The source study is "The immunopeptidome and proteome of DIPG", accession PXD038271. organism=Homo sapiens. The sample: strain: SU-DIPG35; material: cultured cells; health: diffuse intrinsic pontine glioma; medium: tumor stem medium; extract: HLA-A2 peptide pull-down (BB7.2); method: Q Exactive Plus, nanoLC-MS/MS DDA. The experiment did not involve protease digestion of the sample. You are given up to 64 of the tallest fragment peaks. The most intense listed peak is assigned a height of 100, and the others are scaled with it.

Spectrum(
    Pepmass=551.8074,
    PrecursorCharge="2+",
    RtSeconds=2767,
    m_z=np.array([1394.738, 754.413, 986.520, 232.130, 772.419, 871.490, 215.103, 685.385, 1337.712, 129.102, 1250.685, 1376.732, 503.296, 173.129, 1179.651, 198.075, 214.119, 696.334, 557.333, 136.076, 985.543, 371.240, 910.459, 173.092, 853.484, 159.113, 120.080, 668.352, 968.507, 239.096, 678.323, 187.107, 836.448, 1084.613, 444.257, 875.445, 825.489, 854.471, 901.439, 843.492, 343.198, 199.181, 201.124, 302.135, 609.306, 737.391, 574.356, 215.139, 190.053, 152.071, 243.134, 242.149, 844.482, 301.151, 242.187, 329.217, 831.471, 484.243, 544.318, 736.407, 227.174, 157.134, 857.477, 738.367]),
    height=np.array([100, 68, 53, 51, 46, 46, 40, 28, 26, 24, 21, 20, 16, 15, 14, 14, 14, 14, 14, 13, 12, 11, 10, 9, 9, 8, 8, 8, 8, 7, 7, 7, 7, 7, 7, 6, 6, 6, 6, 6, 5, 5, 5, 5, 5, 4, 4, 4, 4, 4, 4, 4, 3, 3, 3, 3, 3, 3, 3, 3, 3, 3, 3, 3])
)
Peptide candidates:
1. KLSDLQSVNV (prob. 99%)
Modifications: none; Precursor error: -2.5 ppm; Bonds covered: 7 of 9; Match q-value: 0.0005; Organism: Homo sapiens; Measured neutral mass: 1101.600 Da; Stretches of unproven order: K1-L2, D4-L5
Ion assignments:
  232.130 y2
  242.187 b2
  329.217 b3
  557.333 b5
  685.385 b6
  343.198 b6++
  772.419 b7
  871.490 b8
  985.543 b9
  214.119 y2-H2O
  215.103 y2-NH3
  668.352 b6-NH3
  754.413 b7-H2O
  853.484 b8-H2O
  854.471 b8-NH3
  968.507 b9-NH3
  843.492 a8
  301.151 internal-SVN
Looks chimeric with: STRTYSLGSALRPSTSRSLY [z=4] - b6 696.334, y8 910.459, y10 1179.651, y11 1250.685, y12 1337.712, y13 1394.738